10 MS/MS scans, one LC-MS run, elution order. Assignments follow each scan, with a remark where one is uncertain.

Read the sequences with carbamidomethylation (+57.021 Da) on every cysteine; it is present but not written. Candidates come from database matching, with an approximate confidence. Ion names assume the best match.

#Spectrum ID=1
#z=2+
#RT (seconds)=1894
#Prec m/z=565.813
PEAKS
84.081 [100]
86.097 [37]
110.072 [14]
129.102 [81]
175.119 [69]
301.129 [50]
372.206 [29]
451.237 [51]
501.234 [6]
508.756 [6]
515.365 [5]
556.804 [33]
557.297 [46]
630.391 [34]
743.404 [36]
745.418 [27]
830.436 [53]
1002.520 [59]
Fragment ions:
K-NH3 immonium: 84.08
L/I immonium: 86.10
y1: 175.12
b5: 501.23
y4: 515.37
precursor-H2O++: 556.80
precursor-NH3++: 557.30
y5: 630.39
y6: 745.42
y9: 1002.52
Match: KGAEN[Deamidated]DLVKR (very high, 99%)

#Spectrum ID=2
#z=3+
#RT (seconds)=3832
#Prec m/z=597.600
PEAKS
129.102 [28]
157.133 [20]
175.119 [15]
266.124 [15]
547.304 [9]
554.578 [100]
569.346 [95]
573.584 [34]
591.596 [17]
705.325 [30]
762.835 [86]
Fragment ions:
y1: 175.12
b3: 266.12
y4: 547.30
y13+++: 554.58
y14+++: 573.58
precursor-NH3+++: 591.60
y11++: 705.33
y12++: 762.84
Match: AGHDNYRPCGDQLMR via the M+1 peak (high, 90%)

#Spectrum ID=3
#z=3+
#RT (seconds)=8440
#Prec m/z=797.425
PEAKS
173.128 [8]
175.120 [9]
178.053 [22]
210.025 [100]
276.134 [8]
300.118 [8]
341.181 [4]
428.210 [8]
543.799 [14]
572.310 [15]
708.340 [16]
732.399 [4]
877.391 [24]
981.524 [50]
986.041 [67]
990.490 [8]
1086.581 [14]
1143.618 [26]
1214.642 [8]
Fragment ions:
y1: 175.12
int. FAG: 276.13
b3: 300.12
b7++: 341.18
b4: 428.21
y11++: 543.80
y12++: 572.31
y7: 732.40
y20++: 981.52
y11: 1086.58
y12: 1143.62
y13: 1214.64
Match: SPDKPVGSFLFAGPTGVGKTEAAR via the M+1 peak (high, 90%)

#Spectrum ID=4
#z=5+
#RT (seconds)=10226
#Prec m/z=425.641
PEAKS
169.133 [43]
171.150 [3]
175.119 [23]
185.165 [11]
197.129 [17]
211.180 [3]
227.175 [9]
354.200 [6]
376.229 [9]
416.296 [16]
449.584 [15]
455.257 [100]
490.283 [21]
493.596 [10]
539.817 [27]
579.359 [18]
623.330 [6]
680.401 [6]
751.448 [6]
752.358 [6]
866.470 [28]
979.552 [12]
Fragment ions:
y1: 175.12
y9++: 539.82
Match: LQAFASALDQVIARHDVLR via the M+1 peak (very low, 25%)

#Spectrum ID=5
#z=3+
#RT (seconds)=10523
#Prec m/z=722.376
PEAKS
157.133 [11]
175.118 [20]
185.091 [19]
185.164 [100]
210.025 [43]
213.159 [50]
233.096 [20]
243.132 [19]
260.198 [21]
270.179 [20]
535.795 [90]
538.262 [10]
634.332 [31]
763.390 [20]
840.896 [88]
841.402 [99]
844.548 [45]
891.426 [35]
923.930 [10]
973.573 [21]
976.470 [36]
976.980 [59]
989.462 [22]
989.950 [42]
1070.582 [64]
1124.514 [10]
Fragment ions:
y1: 175.12
a2: 185.16
b2: 213.16
b3: 270.18
y4: 538.26
y15++: 840.90
y15++ isotope: 841.40
y16++: 891.43
y18++: 976.47
y18++ isotope: 976.98
y10: 1124.51
Match: LVGITPAMKEGSDLVDFSER via the M+1 peak (high, 90%)

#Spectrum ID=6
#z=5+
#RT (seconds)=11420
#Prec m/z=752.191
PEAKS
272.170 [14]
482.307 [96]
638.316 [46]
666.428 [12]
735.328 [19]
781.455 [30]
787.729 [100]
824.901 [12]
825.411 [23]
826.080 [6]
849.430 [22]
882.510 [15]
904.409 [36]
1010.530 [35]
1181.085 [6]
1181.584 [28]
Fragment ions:
y2: 272.17
y4: 482.31
y6: 666.43
y7: 781.46
b21+++: 787.73
b22+++: 825.41
y8: 882.51
b18++: 1010.53
b21++: 1181.09
b21++ isotope: 1181.58
Match: EAFRLAEEEKPGAVHLELPEDIAAEQTDALPIPR via the M+2 peak (low, 60%)

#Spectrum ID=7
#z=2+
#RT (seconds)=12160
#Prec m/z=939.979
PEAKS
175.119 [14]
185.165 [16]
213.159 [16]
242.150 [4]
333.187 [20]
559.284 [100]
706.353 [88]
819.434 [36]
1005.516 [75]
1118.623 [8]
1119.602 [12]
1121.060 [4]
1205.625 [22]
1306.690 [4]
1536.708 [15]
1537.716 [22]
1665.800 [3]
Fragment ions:
y1: 175.12
a2: 185.17
b2: 213.16
int. LQ: 242.15
y3: 333.19
y5: 559.28
y6: 706.35
y7: 819.43
y8: 1005.52
y10: 1205.63
y11: 1306.69
Match: VLQDDTSIWIFPEGTR via the M+2 peak (very high, 99%)

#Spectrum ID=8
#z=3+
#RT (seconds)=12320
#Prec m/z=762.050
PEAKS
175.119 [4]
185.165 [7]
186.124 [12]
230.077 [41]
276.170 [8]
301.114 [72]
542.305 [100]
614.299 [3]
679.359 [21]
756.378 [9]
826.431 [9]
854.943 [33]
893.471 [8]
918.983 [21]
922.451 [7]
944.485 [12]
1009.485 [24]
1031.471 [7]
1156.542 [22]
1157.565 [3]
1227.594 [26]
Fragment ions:
y1: 175.12
int. KG: 186.12
b2: 230.08
int. FK: 276.17
b3: 301.11
y6: 542.31
y12++: 614.30
y7: 679.36
precursor-NH3+++: 756.38
y16++: 826.43
y17++: 854.94
y18++: 918.98
y9: 922.45
b9: 944.49
y10: 1009.49
y11: 1156.54
y12: 1227.59
Match: NDAFKGPTLIAFSNEHPGAAAR (very high, 99%)

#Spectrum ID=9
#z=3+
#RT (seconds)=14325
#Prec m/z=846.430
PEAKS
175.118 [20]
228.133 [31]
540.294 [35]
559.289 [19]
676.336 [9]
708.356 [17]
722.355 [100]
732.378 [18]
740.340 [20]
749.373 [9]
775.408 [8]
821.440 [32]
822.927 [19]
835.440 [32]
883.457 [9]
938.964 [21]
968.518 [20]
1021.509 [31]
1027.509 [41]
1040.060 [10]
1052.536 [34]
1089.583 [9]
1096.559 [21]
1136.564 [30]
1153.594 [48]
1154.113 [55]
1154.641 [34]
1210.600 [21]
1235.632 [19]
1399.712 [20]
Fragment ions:
y1: 175.12
y4: 559.29
b6: 676.34
y5: 722.36
b7: 775.41
y6: 835.44
y7: 1021.51
y8: 1136.56
y9: 1235.63
b13: 1399.71
Match: ELVNGYVPEGEIVDWIYQQQR via the M+2 peak (high, 90%)

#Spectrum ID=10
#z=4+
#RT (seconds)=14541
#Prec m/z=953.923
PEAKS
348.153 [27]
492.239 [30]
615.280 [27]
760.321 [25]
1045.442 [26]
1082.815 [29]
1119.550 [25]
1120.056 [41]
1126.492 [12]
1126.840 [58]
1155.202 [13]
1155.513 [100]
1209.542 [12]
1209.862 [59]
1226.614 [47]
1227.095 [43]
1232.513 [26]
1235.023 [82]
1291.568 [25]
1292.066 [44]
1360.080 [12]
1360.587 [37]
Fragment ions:
b3: 348.15
y3: 492.24
b11++: 615.28
y11++: 760.32
y17++: 1045.44
y30+++: 1209.54
y9: 1232.51
y20++: 1235.02
y21++: 1291.57
y21++ isotope: 1292.07
y22++: 1360.08
y22++ isotope: 1360.59
Match: SPYSMDANLLHISYEGGVLEDTWTEHEEDMWR via the M+2 peak (high, 85%)

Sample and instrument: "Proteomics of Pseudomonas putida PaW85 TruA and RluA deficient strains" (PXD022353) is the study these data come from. The origin of the sample is Pseudomonas putida KT2440. Recorded for this sample: strain: PaW85 (KT2440 isogenic); material: whole cells; genotype: truA deletion; medium: M9 glucose + casamino acids; time: mid-log phase. The peptides result from digestion with trypsin. Spectra were acquired on LTQ Orbitrap XL.